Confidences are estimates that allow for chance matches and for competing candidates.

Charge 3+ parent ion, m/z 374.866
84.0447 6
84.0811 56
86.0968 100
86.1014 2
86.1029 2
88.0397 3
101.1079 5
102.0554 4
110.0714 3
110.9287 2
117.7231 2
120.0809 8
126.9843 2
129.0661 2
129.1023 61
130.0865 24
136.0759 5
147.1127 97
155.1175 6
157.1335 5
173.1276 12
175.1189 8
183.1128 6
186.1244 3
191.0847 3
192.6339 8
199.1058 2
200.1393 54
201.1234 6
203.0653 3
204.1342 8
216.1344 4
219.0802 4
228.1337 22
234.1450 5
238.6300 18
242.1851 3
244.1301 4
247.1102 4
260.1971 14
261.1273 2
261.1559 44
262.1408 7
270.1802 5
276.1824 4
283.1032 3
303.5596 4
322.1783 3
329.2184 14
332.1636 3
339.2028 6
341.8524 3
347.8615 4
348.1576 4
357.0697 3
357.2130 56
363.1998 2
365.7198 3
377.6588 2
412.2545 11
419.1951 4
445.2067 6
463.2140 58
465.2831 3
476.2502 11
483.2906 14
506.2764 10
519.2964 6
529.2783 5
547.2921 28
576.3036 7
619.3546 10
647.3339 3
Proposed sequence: KSIM[Oxidation]ALSDGGK
Confidence: almost certain, 99%
Modifications: oxidation on M4
Monoisotopic mass: 1121.5751 Da
Backbone bonds with an ion: 8 of 10
Neutral mass: 1121.576 Da
Fragment ions:
86.10  Imm-L/I
147.11  y_1
129.10  y_1-H2O
463.21  y_5
84.08  Imm-K-NH3
261.16  y_3
547.29  b_5
130.09  y_1-NH3
238.63  b_4^2
483.29  b_5-CH4SO
329.22  b_3
173.13  int. SI-CO
412.25  b_4-CH4SO
476.25  b_4
204.13  y_2
576.30  y_6
201.12  int. SI
445.21  y_5-H2O
519.30  a_5
183.11  int. SI-H2O
101.11  a_1
529.28  b_5-H2O
219.08  int. M[Oxidation]A
419.20  int. SIM[Oxidation]A
244.13  y_3-NH3
216.13  b_2
348.16  int. SIM[Oxidation]
332.16  int. IM[Oxidation]A
88.04  Imm-D
647.33  y_7
203.07  int. SD
191.08  int. M[Oxidation]A-CO
186.12  y_2-H2O
322.18  b_6-NH3^2
199.11  b_2-NH3
261.13  int. IM[Oxidation]

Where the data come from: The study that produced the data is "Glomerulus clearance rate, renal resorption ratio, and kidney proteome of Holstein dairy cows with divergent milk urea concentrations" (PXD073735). Sample species: Bos taurus. The sample: strain: German Holstein; material: kidney cortex and medulla; medium: total mixed ration, 15% crude protein. The protein sample was treated with trypsin for digestion. The instrument used was Q Exactive HF.